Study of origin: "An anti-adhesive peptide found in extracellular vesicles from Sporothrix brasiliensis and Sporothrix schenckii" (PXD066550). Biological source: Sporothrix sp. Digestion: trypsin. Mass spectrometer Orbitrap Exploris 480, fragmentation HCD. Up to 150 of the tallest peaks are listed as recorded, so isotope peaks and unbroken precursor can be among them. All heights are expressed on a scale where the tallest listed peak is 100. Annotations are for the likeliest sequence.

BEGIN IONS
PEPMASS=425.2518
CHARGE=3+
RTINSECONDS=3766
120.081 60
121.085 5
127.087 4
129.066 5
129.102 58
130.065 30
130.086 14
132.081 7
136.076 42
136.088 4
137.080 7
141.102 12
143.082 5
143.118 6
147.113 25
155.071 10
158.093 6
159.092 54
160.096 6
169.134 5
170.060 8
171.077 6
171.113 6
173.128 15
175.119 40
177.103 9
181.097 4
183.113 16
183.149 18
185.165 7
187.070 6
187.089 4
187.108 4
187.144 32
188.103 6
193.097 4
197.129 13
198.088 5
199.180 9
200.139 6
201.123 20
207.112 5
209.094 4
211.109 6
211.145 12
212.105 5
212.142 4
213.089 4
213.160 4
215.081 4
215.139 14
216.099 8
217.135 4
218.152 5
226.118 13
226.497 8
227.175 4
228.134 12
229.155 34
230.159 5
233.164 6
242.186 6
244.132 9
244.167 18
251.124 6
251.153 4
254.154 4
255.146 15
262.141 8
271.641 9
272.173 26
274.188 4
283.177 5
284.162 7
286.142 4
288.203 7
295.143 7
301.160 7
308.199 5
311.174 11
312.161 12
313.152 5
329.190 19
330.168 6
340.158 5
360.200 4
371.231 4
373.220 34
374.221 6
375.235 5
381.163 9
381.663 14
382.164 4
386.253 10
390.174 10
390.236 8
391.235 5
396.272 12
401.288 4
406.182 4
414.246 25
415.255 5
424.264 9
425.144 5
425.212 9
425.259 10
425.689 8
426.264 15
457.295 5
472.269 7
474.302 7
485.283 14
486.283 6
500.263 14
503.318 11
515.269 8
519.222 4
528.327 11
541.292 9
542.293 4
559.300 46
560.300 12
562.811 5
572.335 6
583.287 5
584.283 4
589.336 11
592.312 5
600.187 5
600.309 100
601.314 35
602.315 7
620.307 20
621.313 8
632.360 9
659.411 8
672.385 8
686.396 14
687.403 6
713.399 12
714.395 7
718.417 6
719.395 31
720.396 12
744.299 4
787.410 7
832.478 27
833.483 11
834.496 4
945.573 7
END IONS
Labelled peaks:
147.113 → y1 +K
262.141 → y2 +D
390.236 → y3 +K
503.318 → y4 +L
632.360 → y5 +E
719.395 → y6 +S
360.200 → y6++
832.478 → y7 +L
945.573 → y8 +L
228.134 → b2 +LN
129.102 → y1-H2O
130.086 → y1-NH3
244.132 → y2-H2O
187.108 → y3-NH3++
211.109 → b2-NH3
311.174 → b3-H2O
200.139 → a2
720.396 → y6 isotope
833.483 → y7 isotope
Candidate: LNTLLSELKDK, 90%
Mass error: +3.6 ppm; Bond coverage: 9 of 10; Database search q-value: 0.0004; Order not shown by the fragments: L1-N2
Likely interfering peptide: RSGIADLWTPR, 3+, precursor 424.57. Ions: y1 175.119, y2 272.173, b3 301.160, y3 373.220, b4 414.246, b5 485.283, y4 559.300, b6 600.309, y5 672.385, b7 713.399, y6 787.410